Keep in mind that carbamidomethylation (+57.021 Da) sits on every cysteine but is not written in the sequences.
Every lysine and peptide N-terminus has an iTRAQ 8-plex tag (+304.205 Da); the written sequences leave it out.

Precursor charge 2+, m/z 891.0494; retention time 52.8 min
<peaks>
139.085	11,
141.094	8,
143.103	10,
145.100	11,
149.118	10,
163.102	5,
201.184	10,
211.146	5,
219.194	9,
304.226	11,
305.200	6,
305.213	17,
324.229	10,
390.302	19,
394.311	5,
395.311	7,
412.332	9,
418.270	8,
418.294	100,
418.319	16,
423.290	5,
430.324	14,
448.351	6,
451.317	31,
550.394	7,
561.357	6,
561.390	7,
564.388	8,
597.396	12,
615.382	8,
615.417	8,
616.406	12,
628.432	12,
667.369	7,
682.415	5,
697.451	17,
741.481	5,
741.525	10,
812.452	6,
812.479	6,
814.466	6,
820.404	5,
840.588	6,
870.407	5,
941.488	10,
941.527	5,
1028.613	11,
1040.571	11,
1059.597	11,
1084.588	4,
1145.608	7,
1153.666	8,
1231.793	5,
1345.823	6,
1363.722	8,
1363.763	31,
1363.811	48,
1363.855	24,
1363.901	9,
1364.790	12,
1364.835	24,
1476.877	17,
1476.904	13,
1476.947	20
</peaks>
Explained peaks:
451.317,y1
550.394,y2
697.451,y3
812.479,y4
941.527,y5
1153.666,y7
1363.811,y9
682.415,y9^2+
418.294,b1
628.432,b3
741.525,b4
840.588,b5
1345.823,y9-18
390.302,a1
324.229,internal PLI
667.369,internal PLIVED
305.213,intact tag
What it could be:
- LPLIVEDFVK (confidence 99%)
Mass error: -6.6 ppm | Matched intensity: 40% | Backbone bonds with an ion: 8 of 9 | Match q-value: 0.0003 | Measured neutral mass: 1780.084 Da | Residues the ladder does not order: P2-L3

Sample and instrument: Species of origin: Felis catus. Protease for the digest: trypsin. The data come from TripleTOF 5600.